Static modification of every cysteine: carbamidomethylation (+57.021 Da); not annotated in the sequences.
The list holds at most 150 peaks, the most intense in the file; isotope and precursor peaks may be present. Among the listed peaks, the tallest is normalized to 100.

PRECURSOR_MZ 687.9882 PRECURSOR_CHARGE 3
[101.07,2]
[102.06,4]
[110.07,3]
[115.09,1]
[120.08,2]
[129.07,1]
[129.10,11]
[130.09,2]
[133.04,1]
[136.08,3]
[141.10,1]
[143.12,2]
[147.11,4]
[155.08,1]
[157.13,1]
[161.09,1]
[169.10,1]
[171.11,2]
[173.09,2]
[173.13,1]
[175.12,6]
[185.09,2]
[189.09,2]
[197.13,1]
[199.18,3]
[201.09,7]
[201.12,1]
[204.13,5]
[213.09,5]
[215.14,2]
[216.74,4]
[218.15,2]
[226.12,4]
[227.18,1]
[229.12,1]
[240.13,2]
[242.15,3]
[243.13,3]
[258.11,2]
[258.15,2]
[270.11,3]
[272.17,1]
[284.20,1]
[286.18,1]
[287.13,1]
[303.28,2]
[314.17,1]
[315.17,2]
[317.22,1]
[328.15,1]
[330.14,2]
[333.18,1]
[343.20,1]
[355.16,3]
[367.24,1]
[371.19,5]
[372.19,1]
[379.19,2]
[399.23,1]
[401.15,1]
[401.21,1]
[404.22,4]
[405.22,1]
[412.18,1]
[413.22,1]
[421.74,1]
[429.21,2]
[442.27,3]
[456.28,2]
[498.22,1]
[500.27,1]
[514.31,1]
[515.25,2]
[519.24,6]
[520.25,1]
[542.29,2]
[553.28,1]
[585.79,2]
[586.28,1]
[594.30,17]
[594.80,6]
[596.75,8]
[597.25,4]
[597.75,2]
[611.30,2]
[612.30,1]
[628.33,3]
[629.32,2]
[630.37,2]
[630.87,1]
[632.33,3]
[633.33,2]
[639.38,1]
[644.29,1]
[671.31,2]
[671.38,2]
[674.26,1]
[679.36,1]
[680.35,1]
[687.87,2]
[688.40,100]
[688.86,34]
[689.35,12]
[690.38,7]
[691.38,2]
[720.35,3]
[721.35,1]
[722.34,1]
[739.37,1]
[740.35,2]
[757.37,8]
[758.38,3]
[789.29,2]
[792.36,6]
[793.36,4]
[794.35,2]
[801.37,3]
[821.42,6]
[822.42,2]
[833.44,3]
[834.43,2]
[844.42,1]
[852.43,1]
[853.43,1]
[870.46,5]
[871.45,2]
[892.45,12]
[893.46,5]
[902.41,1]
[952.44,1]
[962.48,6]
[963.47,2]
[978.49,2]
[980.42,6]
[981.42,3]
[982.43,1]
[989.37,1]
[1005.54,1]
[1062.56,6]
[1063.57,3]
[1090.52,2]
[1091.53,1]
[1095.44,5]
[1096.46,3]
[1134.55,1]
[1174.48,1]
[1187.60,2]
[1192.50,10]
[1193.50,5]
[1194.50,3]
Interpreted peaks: [(101.07, "Q immonium"), (102.06, "E immonium"), (129.10, "y1-H2O"), (130.09, "y1-NH3"), (133.04, "C(cam) immonium"), (147.11, "y1"), (204.13, "y2"), (215.14, "a2"), (243.13, "b2"), (258.11, "internal AEG"), (270.11, "internal PDG"), (315.17, "y3-H2O"), (333.18, "y3"), (379.19, "b6++"), (401.15, "internal PDGM"), (404.22, "y4"), (405.22, "y4 M+1"), (500.27, "b4"), (515.25, "internal KEEQ"), (519.24, "y5"), (520.25, "y5 M+1"), (596.75, "y11++"), (597.25, "y11++ M+1"), (597.75, "y11++ M+2"), (611.30, "b5-H2O"), (612.30, "b5-H2O M+1"), (629.32, "b5"), (632.33, "y6"), (633.33, "y6 M+1"), (644.29, "y12-H2O++"), (739.37, "b6-H2O"), (740.35, "b6-NH3"), (757.37, "b6"), (758.38, "b6 M+1"), (792.36, "y7"), (793.36, "y7 M+1"), (853.43, "b7-NH3"), (870.46, "b7"), (980.42, "y9"), (981.42, "y9 M+1"), (982.43, "y9 M+2"), (1095.44, "y10"), (1174.48, "y11-H2O"), (1192.50, "y11"), (1193.50, "y11 M+1"), (1194.50, "y11 M+2")]
Interpretation: LEKEEQIPDGMCIDAEGK, 0.99
Modified residues: only the fixed ones
Elemental formula: C85H140N22O33S2
Precursor mass error: +1.6 ppm
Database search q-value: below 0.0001
From protein: Regucalcin (RGN, Q15493)
Neutral mass: 2060.943 Da
Probably mixed in: AEIGIAMGSGTAVAK/2 at m/z 688.37, with b2 201.09, y2 218.15, b3 314.17, y3 317.22, b4 371.19, y8 690.38, y9 821.42, y10 892.45, y11 1005.54, y12 1062.56

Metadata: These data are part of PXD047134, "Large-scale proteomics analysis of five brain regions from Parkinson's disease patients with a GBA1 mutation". Species: Homo sapiens. Sample conditions: material: brain tissue; clinical group: idiopathic Parkinson's disease. Digestion was done with trypsin. Spectra were recorded on Q Exactive HF using HCD fragmentation.